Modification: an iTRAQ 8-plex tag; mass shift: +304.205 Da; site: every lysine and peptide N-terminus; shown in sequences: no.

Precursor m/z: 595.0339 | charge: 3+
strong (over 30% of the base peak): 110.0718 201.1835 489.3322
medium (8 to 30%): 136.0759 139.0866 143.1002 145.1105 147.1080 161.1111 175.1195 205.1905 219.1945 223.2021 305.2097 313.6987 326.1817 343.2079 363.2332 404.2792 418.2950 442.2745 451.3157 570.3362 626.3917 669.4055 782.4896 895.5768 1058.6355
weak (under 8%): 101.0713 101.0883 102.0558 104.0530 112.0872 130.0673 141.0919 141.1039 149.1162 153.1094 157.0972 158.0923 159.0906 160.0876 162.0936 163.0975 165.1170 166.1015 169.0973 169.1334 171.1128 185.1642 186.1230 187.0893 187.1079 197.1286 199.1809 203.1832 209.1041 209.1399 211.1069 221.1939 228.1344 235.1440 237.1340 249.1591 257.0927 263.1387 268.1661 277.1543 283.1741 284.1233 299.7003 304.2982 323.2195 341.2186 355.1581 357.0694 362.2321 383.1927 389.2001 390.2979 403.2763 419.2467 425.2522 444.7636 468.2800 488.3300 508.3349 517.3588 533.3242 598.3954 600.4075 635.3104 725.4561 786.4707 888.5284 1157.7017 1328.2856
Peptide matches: {"IAHVYLIVQVPAR": 0.99}
PTMs: only the fixed ones
Formula: C77[13C]7H139N22[15N]O19
Observed mass: 1782.080 Da
Marked peaks: Imm-Q (101.0713) | Imm-H (110.0718) | Imm-R-NH3 (112.0872) | Imm-Y (136.0759) | y1-NH3 (158.0923) | int PA (169.0973) | int VP-CO (169.1334) | y1 (175.1195) | int VP (197.1286) | int AH (209.1041) | int HV-CO (209.1399) | int VQ (228.1344) | int VY-CO (235.1440) | int HV (237.1340) | int VY (263.1387) | int VPA (268.1661) | y5-NH3++ (277.1543) | cleaved tag (305.2097) | b3++ (313.6987) | y3-NH3 (326.1817) | int IVQ (341.2186) | y3 (343.2079) | b4++ (363.2332) | a1 (390.2979) | b1 (418.2950) | y4-NH3 (425.2522) | y4 (442.2745) | b5++ (444.7636) | b2 (489.3322) | y5 (570.3362) | a3 (598.3954) | b3 (626.3917) | y6 (669.4055) | b4 (725.4561) | y7 (782.4896) | b5 (888.5284) | y8 (895.5768) | y9 (1058.6355) | y10 (1157.7017)

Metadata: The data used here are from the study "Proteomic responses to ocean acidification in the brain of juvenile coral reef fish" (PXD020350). Material from Acanthochromis polyacanthus was analysed. Sample details: material: whole brain; time: juvenile, 5 weeks old; extract: protein, tryptic peptides, SCX fractionated; mixed channels: control and elevated CO2 (short-term, long-term, inter-generational) for sensitive and tolerant parental phenotypes. The protease used was trypsin. Instrument used: Q Exactive HF.